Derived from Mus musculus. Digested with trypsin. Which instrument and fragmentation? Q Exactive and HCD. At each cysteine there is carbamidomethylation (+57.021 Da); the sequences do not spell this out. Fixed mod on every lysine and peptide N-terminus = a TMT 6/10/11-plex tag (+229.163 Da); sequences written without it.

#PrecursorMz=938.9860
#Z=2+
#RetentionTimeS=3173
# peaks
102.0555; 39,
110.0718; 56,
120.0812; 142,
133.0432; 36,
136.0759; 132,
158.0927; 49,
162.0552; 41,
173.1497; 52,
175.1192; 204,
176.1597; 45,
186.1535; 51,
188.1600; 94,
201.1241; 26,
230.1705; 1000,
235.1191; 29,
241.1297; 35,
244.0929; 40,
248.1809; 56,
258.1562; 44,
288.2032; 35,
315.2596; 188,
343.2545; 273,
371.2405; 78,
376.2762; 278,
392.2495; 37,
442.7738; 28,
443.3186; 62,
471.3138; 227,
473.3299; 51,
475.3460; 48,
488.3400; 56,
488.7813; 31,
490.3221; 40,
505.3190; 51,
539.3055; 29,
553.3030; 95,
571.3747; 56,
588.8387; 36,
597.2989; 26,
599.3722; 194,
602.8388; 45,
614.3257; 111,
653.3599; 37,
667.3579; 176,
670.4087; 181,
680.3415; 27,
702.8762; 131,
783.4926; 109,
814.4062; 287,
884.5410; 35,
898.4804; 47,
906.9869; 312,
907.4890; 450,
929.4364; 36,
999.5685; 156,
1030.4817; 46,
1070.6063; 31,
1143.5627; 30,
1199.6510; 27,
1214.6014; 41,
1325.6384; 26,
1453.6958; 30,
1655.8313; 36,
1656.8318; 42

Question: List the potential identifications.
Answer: LQQALTDAENEIM(ox)R
ID confidence: 99%

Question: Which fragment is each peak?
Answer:
102.0555	E immonium
158.0927	y1-NH3
175.1192	y1
230.1705	cleaved tag
258.1562	y2-CH4SO
315.2596	a1
343.2545	b1
371.2405	y3-CH4SO
443.3186	a2
471.3138	b2
571.3747	a3
599.3722	b3
614.3257	y5-CH4SO
670.4087	b4
783.4926	b5
814.4062	y7-CH4SO
884.5410	b6
906.9869	precursor-CH4SO++
907.4890	precursor-CH4SO++ isotope
929.4364	y8-CH4SO
999.5685	b7
1030.4817	y9-CH4SO
1070.6063	b8
1143.5627	y10-CH4SO
1199.6510	b9
1214.6014	y11-CH4SO

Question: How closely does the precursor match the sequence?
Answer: Taking 938.9854 as the calculated m/z, the error equals +0.6 ppm.

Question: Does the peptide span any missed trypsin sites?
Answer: No site was missed.